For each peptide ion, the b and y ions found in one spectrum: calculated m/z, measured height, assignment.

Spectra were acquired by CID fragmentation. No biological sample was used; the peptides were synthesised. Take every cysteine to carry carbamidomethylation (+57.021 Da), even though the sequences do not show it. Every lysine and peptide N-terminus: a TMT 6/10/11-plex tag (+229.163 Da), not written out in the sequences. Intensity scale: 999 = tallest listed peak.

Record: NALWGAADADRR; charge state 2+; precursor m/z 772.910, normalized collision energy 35
(1370.701, 511) (b11)
(1214.600, 999) (b10)
(1201.607, 22) (y11)
(1099.573, 44) (b9)
(1028.536, 999) (b8)
(1017.486, 67) (y9)
(913.509, 111) (b7)
(842.472, 111) (b6)
(831.407, 89) (y8)
(714.414, 311) (b4)
(703.348, 67) (y6)
(685.854, 355) (b11++)
(632.311, 22) (y5)
(601.307, 89) (y11++)
(565.789, 22) (y10++)
(528.334, 155) (b3)
(517.284, 289) (y4)
(509.247, 22) (y9++)
(416.207, 44) (y8++)
(415.250, 111) (b2)
(387.696, 44) (y7++)
(344.213, 67) (b1)
(331.220, 466) (y2)

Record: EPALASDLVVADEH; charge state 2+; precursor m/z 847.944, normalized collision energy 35
(1539.810, 749) (b13)
(1410.768, 639) (b12)
(1336.674, 420) (y13)
(1295.741, 380) (b11)
(1239.622, 20) (y12)
(1224.704, 809) (b10)
(1168.584, 50) (y11)
(1125.635, 999) (b9)
(1055.500, 100) (y10)
(1026.567, 470) (b8)
(984.463, 110) (y9)
(913.483, 829) (b7)
(897.431, 50) (y8)
(798.456, 100) (b6)
(782.404, 230) (y7)
(711.424, 230) (b5)
(669.320, 100) (y6)
(668.841, 20) (y13++)
(640.387, 290) (b4)
(570.252, 340) (y5)
(528.254, 10) (y10++)
(527.303, 100) (b3)
(471.183, 300) (y4)
(456.266, 20) (b2)
(400.146, 160) (y3)
(359.213, 230) (b1)
(285.119, 70) (y2)

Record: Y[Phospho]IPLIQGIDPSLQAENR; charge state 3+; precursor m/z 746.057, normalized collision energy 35
(1327.660, 40) (y12)
(1322.696, 160) (b9)
(1207.669, 120) (b8)
(1199.601, 150) (y11)
(1142.580, 70) (y10)
(1094.585, 110) (b7)
(1037.563, 210) (b6)
(1029.496, 659) (y9)
(914.469, 719) (y8)
(909.505, 739) (b5)
(882.486, 90) (y16++)
(825.944, 80) (y15++)
(817.416, 110) (y7)
(796.421, 999) (b4)
(777.418, 20) (y14++)
(730.384, 490) (y6)
(720.876, 969) (y13++)
(683.337, 160) (b3)
(664.334, 709) (y12++)
(617.300, 330) (y5)
(600.304, 460) (y11++)
(586.284, 230) (b2)
(571.794, 140) (y10++)
(515.252, 210) (y9++)
(489.242, 490) (y4)
(473.200, 599) (b1)
(457.738, 320) (y8++)
(418.204, 80) (y3)
(409.212, 10) (y7++)
(289.162, 50) (y2)
(245.124, 20) (y4++)

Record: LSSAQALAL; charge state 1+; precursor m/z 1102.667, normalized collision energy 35
(971.572, 969) (b8)
(900.535, 999) (b7)
(787.451, 709) (b6)
(716.414, 410) (b5)
(588.355, 110) (b4)
(517.318, 70) (b3)
(430.286, 40) (b2)
(343.254, 20) (b1)

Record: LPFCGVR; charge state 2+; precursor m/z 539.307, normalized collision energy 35
(903.496, 120) (b6)
(804.428, 140) (b5)
(747.406, 70) (b4)
(735.361, 999) (y6)
(638.308, 20) (y5)
(587.375, 70) (b3)
(491.239, 20) (y4)
(343.254, 340) (b1)
(331.209, 20) (y3)
(175.119, 50) (y1)

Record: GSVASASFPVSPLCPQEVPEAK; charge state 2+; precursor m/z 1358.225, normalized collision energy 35
(1943.973, 60) (b17)
(1927.020, 80) (y15)
(1814.931, 60) (b16)
(1779.951, 729) (y14)
(1682.898, 30) (y13)
(1589.819, 320) (b14)
(1583.830, 390) (y12)
(1496.798, 569) (y11)
(1429.789, 120) (b13)
(1399.745, 40) (y10)
(1286.661, 170) (y9)
(1219.652, 529) (b11)
(1132.620, 470) (b10)
(1126.631, 629) (y8)
(1086.564, 10) (y18++)
(1033.552, 60) (b9)
(1029.578, 30) (y7)
(964.013, 40) (y15++)
(936.499, 589) (b8)
(901.519, 80) (y6)
(890.479, 150) (y14++)
(789.430, 440) (b7)
(772.477, 220) (y5)
(702.398, 190) (b6)
(673.408, 999) (y4)
(631.361, 180) (b5)
(576.355, 10) (y3)
(544.329, 130) (b4)
(473.292, 80) (b3)
(447.313, 100) (y2)

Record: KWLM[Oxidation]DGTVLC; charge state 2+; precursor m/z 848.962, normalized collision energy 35
(1518.875, 30) (b9)
(1405.791, 70) (b8)
(1306.723, 40) (b7)
(1205.675, 10) (b6)
(1148.654, 100) (b5)
(1110.496, 20) (y9)
(1033.627, 30) (b4)
(886.591, 60) (b3)
(811.332, 30) (y7)
(773.507, 50) (b2)
(759.941, 999) (b9++)
(703.399, 799) (b8++)
(664.297, 10) (y6)
(653.865, 310) (b7++)
(603.341, 30) (b6++)
(587.428, 70) (b1)
(574.831, 579) (b5++)
(549.270, 30) (y5)
(292.133, 50) (y2)

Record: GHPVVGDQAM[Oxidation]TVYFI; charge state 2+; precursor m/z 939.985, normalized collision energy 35
(1455.719, 40) (y13)
(1437.736, 60) (b12)
(1259.598, 20) (y11)
(1237.620, 40) (b10)
(1160.529, 10) (y10)
(1090.584, 80) (b9)
(1019.547, 60) (b8)
(988.481, 20) (y8)
(891.489, 180) (b7)
(874.437, 529) (b14++)
(860.422, 170) (y7)
(800.903, 999) (b13++)
(776.462, 40) (b6)
(719.440, 569) (b5)
(669.837, 270) (b11++)
(642.350, 10) (y5)
(620.372, 130) (b4)
(619.313, 160) (b10++)
(545.796, 100) (b9++)
(541.302, 10) (y4)
(510.277, 30) (b8++)
(446.248, 10) (b7++)
(442.234, 50) (y3)
(424.251, 90) (b2)

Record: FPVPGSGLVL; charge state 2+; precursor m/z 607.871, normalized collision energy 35
(984.572, 333) (b8)
(871.488, 83) (b7)
(642.382, 791) (y7)
(573.360, 999) (b3)
(231.170, 83) (y2)

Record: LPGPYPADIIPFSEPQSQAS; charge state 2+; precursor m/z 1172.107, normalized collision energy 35
(1726.925, 110) (b14)
(1597.883, 30) (b13)
(1586.770, 50) (y15)
(1510.851, 50) (b12)
(1418.680, 20) (y13)
(1266.729, 999) (b10)
(1190.569, 70) (y11)
(1153.646, 90) (b9)
(1077.485, 959) (y10)
(1040.561, 20) (b8)
(925.534, 30) (b7)
(833.364, 30) (y8)
(757.445, 80) (b5)
(746.332, 20) (y7)
(617.289, 110) (y6)
(343.254, 20) (b1)